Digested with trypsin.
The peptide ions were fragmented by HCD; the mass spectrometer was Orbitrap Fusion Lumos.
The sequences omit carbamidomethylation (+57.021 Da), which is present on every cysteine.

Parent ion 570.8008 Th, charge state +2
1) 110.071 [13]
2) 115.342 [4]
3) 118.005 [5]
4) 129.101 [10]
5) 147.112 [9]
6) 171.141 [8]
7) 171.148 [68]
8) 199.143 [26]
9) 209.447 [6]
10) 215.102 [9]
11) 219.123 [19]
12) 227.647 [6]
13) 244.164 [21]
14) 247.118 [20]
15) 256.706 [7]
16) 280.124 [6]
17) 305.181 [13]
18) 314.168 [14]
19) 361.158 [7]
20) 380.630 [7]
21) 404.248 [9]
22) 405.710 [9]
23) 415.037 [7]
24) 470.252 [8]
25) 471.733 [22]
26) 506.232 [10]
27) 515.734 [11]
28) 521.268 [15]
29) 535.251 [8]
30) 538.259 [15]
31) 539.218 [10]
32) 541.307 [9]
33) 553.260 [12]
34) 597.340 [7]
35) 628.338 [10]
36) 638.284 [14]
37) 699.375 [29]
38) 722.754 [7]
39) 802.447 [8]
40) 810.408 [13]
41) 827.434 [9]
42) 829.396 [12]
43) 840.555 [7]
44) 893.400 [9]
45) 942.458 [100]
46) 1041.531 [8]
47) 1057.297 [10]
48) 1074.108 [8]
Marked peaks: y1 at 147.112; y3 at 305.181; y4 at 404.248; y5 at 541.307; y6 at 628.338; y7 at 699.375; y8 at 827.434; y9 at 942.458; y9^2+ at 471.733; y10 at 1041.531; y10^2+ at 521.268; b2 at 199.143; b3 at 314.168; y1-H2O at 129.101; y8-NH3 at 810.408; y8-NH3^2+ at 405.710; a2 at 171.148; int(VN[Deamidated]) at 215.102; imm. H at 110.071
Potential peptides: {"VVN[Deamidated]QASHVSAK": 0.99}
Formula: C48H81N15O17 | Precursor error: -5.6 ppm | Bond coverage: 9 of 10 | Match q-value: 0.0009 | Order not fixed by the main ion series: S9-A10